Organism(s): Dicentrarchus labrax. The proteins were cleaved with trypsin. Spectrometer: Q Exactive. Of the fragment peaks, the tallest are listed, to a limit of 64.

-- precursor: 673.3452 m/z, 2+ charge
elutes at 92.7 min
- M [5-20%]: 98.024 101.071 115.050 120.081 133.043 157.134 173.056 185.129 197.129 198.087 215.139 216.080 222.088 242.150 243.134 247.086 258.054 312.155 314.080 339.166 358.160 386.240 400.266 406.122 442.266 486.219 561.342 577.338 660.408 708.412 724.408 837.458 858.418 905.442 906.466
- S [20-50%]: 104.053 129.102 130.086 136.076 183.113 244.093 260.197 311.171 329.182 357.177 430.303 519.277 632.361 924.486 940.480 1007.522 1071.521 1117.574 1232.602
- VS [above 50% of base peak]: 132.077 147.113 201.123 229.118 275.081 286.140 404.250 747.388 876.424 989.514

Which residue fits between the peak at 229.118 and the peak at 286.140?
Subtraction gives 57.022, which matches the residue mass of glycine (G) (57.021).

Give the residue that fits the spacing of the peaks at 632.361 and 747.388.
The gap amounts to 115.027; the matching residue is aspartate (D) at residue mass 115.027.

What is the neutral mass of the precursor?
Using (m/z − 1.00728) × 2, the mass is 1344.676 Da.

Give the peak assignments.
147.113	y1 +K
260.197	y2 +L
404.250	y4 +GS
519.277	y5 +N(deam)
632.361	y6 +L
747.388	y7 +D
876.424	y8 +E
989.514	y9 +L
1117.574	y11 +GA
1232.602	y12 +D
229.118	b2 +LD
286.140	b3 +G
357.177	b4 +A
129.102	y1-18
130.086	y1-17
386.240	y4-18
858.418	y8-18
339.166	b4-18
201.123	a2
329.182	a4
157.134	internal-AL-28
173.056	internal-DG
185.129	internal-AL
215.139	internal-LE-28
242.150	internal-GAL
243.134	internal-LE
244.093	internal-DGA
358.160	internal-LED

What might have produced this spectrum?
* LDGALEDLN(deam)GSLK [99%]

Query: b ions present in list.
b2, b3 and b4.

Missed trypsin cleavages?
It has none.

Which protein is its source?
glutathione transferase (gstt1b, A0A8C4EVK3), residues 159 to 171.

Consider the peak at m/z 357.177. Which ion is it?
m/z: 357.177 | Ion: b4 | Description: the first 4 residues (LDGA), charge 1+